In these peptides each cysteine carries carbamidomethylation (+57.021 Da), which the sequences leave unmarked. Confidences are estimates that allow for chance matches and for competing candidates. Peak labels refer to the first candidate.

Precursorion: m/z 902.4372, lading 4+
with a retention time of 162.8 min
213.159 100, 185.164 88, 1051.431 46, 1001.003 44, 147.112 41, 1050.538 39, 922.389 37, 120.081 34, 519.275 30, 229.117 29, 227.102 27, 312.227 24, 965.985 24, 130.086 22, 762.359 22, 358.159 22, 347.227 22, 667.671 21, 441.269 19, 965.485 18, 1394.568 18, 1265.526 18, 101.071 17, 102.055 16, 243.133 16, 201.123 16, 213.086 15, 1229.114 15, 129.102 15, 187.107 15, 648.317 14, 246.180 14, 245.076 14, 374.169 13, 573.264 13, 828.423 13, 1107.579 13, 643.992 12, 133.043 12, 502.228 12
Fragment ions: 147.112 [y1 +K], 246.180 [y2 +V], 347.227 [y3 +T], 519.275 [y5 +GD], 648.317 [y6 +E], 762.359 [y7 +N], 922.389 [y8 +C], 1051.431 [y9 +E], 1265.526 [y11 +DV], 1394.568 [y12 +E], 213.159 [b2 +LV], 312.227 [b3 +V], 441.269 [b4 +E], 965.485 [b17²⁺], 643.992 [b17³⁺], 1001.003 [b18²⁺ +A], 667.671 [b18³⁺], 1050.538 [b19²⁺ +V], 1229.114 [b22²⁺ +IED], 129.102 [y1-H2O], 130.086 [y1-NH3], 185.164 [a2], 201.123 [int(TV)], 213.086 [int(PD)], 227.102 [int(EP)], 229.117 [int(VE)], 243.133 [int(IE)], 245.076 [int(ED)], 358.159 [int(IED)], 374.169 [int(PEF)], 502.228 [int(PEFQ)], 573.264 [int(PEFQA)], 101.071 [immonium Q], 102.055 [immonium E], 120.081 [immonium F], 133.043 [immonium C(cam)], 965.985 [b17²⁺ iso1]
Peptide call: LVVEPDPDKNHIAPEFQAVIEDVECNEGDTVK
Confidence: almost certain, 99%
Modified residues: only the fixed ones | Elemental formula: C156H244N40O56S | Theoretical neutral mass: 3605.7196 Da | Precursor error: +0.0 ppm | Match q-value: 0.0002 | Neutral mass: 3605.720 Da | Stretches of unproven order: L1-V2, P5-Q17, G28-D29

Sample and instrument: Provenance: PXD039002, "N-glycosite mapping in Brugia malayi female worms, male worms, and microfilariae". Source species: Brugia malayi. Recorded for this sample: material: whole worms; time: adult male; treatment: PNGase F deglycosylation in 18O water; extract: total tryptic peptides (no enrichment). Digestion was done with trypsin. Run on Q Exactive.